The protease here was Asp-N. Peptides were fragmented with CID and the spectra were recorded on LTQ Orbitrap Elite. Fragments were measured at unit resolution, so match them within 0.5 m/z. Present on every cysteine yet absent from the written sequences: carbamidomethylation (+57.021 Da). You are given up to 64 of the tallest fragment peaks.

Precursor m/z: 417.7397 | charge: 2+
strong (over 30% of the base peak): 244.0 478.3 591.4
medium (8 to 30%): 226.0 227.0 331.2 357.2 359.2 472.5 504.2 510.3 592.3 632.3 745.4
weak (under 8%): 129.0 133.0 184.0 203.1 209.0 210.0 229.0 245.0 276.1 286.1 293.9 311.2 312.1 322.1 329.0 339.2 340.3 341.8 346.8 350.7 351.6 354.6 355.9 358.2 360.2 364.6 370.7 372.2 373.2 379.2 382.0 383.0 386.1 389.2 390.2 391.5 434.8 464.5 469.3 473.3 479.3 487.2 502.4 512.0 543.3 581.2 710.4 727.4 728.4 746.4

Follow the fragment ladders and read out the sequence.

The precursor at m/z 417.7397 with charge 2+ has a neutral mass of 833.465 Da.

y fragments, read from the C-terminus, starting with one water and one proton (19.018):
y2 203.1: +184.1 = a gap consistent with A + L/I, or P + S
y3 331.2: +128.1 = K/Q
y4 478.3: +147.1 = F
y5 591.4: +113.1 = L/I
Interval from the last y ion to the full peptide (MH+): 243.1 = a gap consistent with D + K/Q, or E + N, or G + W, or R + S

In the b series, reading runs from the N-terminus and begins at a proton (1.007):
b2 244.0: +243.0 = a gap consistent with D + K/Q, or E + N, or G + W, or R + S
b3 357.2: +113.2 = L/I
b4 504.2: +147.0 = F
b5 632.3: +128.1 = K/Q
b6 745.4: +113.1 = L/I
The whole peptide (MH+ - H2O) lies 71.1 above the last b ion, matching A

Combined: (243.0 Da)LF(K/Q)LA. These steps give only the mass of each gap. L stands for leucine or isoleucine, which have the same mass.

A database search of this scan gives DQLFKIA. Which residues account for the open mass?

DQ weighs 243.086, for the gap of 243.0.
Peptide mass: 833.465 Da (calculated).

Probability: 99%
Peak assignments: 203.1 -> y2+ | 226.0 -> b2-H2O+ | 227.0 -> b2-NH3+ | 244.0 -> b2+ | 331.2 -> y3+ | 339.2 -> b3-H2O+ | 357.2 -> b3+ | 358.2 -> b3+ isotope | 478.3 -> y4+ | 479.3 -> y4+ isotope | 487.2 -> b4-NH3+ | 504.2 -> b4+ | 591.4 -> y5+ | 592.3 -> y5+ isotope | 632.3 -> b5+ | 727.4 -> b6-H2O+ | 745.4 -> b6+ | 746.4 -> b6+ isotope